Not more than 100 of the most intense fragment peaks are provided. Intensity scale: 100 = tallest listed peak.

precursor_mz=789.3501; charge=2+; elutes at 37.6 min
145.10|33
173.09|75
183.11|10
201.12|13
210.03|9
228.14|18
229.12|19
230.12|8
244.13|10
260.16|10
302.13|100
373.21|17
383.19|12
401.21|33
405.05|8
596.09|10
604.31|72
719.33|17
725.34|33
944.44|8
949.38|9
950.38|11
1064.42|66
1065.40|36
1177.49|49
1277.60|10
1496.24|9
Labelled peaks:
- 145.10: a2
- 173.09: b2
- 201.12: int. EV-CO
- 229.12: int. EV
- 302.13: b3
- 373.21: a4
- 383.19: b4-H2O
- 401.21: b4
- 604.31: y6
- 719.33: y7
- 949.38: y9
- 950.38: y9 13C
- 1064.42: y10
- 1177.49: y11
Interpretation: TAEVLDDDDPSTSGR
How sure: 99%
Modifications: none
Calculated mass: 1576.6853 Da
Backbone bonds with an ion: 7 of 14
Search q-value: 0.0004
From protein: C2 DOCK-type domain-containing protein (AXG93_4542s1580, A0A176W0N7)
Taxon: Marchantia polymorpha

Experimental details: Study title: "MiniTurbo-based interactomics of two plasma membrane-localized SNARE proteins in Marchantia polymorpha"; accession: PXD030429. Species of origin: Marchantia polymorpha. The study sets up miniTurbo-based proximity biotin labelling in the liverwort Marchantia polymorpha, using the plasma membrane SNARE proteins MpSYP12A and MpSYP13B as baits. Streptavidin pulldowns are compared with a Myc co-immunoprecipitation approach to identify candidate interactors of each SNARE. The proteins underwent trypsin digestion. Instrument: Q Exactive, HCD.